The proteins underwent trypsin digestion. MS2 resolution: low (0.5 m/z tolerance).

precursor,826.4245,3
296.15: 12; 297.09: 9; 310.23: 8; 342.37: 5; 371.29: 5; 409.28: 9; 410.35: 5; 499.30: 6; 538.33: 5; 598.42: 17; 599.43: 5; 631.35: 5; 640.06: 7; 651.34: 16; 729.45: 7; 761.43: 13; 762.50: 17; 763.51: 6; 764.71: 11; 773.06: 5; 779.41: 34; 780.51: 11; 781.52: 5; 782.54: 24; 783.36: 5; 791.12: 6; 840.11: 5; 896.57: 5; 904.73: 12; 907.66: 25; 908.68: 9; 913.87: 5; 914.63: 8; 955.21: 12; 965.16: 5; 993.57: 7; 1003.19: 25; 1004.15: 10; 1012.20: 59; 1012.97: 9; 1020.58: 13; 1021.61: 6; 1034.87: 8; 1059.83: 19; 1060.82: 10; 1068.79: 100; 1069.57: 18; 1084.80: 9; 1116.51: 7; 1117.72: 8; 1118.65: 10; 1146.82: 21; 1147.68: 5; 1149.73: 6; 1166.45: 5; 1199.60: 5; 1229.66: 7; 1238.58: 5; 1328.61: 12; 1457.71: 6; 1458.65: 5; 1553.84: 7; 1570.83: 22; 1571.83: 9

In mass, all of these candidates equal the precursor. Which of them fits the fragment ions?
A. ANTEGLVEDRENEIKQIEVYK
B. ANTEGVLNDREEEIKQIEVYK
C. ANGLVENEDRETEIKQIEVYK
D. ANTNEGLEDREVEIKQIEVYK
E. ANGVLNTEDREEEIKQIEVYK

Option: E; peptide: ANGVLNTEDREEEIKQIEVYK. Counting the matched b and y ions gives 19 for A, 24 for B, 19 for C, 18 for D and 28 for E.

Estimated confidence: 99%
Annotated peaks: 310.23 -> y(2), 409.28 -> y(3), 538.33 -> y(4), 640.06 -> y(10)^2, 651.34 -> y(5), 729.45 -> b(13)^2, 761.43 -> y(6)-H2O, 764.71 -> y(19)^3, 779.41 -> y(6), 780.51 -> y(6) M+1, 782.54 -> y(12)^2, 840.11 -> y(13)^2, 904.73 -> y(14)^2, 907.66 -> y(7), 908.68 -> y(7) M+1, 913.87 -> b(16)^2, 955.21 -> y(15)^2, 1003.19 -> y(16)-H2O^2, 1012.20 -> y(16)^2, 1020.58 -> y(8), 1021.61 -> y(8) M+1, 1034.87 -> b(18)^2, 1068.79 -> y(17)^2, 1084.80 -> b(19)^2, 1146.82 -> y(19)^2, 1149.73 -> y(9), 1199.60 -> b(11), 1328.61 -> b(12), 1457.71 -> b(13), 1458.65 -> b(13) M+1, 1570.83 -> b(14), 1571.83 -> b(14) M+1